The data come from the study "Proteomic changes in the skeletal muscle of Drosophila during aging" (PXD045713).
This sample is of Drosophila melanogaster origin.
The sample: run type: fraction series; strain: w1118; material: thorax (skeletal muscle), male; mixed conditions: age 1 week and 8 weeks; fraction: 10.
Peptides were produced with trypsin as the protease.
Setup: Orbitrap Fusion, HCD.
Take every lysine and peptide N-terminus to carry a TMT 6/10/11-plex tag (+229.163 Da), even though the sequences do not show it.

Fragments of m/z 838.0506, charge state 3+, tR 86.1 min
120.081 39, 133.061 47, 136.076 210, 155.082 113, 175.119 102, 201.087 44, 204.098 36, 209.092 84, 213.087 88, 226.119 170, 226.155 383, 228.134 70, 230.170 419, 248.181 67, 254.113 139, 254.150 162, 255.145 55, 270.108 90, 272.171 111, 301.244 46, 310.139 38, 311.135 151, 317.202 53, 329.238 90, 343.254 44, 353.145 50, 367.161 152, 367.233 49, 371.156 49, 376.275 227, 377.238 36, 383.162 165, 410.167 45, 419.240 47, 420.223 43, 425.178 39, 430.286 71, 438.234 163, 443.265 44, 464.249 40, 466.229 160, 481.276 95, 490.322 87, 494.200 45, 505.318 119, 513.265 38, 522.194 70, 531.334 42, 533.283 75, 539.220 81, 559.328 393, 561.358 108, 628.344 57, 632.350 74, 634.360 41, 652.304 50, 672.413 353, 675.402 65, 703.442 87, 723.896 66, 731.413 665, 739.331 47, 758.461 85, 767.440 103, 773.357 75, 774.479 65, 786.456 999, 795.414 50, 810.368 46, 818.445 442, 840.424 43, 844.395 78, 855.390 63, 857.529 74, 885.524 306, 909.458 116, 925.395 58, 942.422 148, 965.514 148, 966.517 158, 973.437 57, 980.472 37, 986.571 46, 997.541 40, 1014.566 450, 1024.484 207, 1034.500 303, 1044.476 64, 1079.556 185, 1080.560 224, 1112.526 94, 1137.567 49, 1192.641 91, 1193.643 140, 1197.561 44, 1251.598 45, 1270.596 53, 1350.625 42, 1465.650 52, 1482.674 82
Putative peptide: FLANEDDYAAEAEASSFNYR, probability 90%
Error: -3.7 ppm | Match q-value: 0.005 | Neutral mass: 2511.130 Da
Explained peaks: imm. F (120.081), imm. Y (136.076), y1 (175.119), cleaved tag (230.170), b1 (377.238), b2 (490.322), b3 (561.358), b4 (675.402), y6 (773.357), y7 (844.395), y8 (973.437), b7 (1034.500), y9 (1044.476), b8 (1197.561)